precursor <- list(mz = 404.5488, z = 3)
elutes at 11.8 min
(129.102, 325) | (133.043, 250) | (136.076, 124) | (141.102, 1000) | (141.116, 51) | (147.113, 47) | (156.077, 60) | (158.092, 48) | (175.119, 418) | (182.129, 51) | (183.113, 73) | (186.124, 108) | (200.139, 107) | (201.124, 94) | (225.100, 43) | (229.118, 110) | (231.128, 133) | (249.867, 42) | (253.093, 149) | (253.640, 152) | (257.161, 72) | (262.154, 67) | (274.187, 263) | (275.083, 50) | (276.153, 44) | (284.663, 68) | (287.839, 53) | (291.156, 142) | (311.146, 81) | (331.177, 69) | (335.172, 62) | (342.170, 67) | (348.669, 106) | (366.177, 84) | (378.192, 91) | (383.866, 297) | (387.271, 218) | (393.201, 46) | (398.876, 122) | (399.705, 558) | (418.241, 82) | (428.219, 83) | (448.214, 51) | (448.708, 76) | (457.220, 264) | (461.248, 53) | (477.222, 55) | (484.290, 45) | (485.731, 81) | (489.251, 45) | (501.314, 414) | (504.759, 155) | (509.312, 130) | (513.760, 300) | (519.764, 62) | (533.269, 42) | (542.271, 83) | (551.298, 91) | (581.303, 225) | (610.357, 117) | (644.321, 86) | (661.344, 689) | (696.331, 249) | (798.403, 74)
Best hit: (+57.02)-KLDHC(+57.02)NIVR (confidence 0.40); or K(+57.02)LDHC(+57.02)NIVR (confidence 0.25); or KLD(+57.02)HC(+57.02)NIVR (confidence 0.25); or something unlisted (confidence 0.10)
Measured neutral mass: 1210.625 Da
Annotation for the leading candidate: imm C(cam) 133.043 | b2-H2O++ 141.102 | y1-NH3+ 158.092 | y1+ 175.119 | b1+ 186.124 | internal-LD-CO 201.124 | internal-DH-CO 225.100 | internal-LD 229.118 | internal-DH 253.093 | y2-NH3+ 257.161 | y2+ 274.187 | internal-C(+57.02)N 275.083 | b4++ 276.153 | y5++ 331.177 | internal-LDH 366.177 | y3+ 387.271 | prec-NH3+++ 398.876 | y6++ 399.705 | y7-H2O++ 448.214 | y7-NH3++ 448.708 | y7++ 457.220 | y4-NH3+ 484.290 | y4+ 501.314 | y8-H2O++ 504.759 | y8++ 513.760 | b4+ 551.298 | y5-NH3+ 644.321 | y5+ 661.344 | y6+ 798.403

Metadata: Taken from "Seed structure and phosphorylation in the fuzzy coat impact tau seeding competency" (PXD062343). Sample source (organism): Homo sapiens. The sample: treatment: GSK3 beta + SAPK4 (MAPK13) + CK1 delta kinases. The enzyme used for digestion was trypsin. Spectra were recorded on Orbitrap Exploris 480 using HCD fragmentation.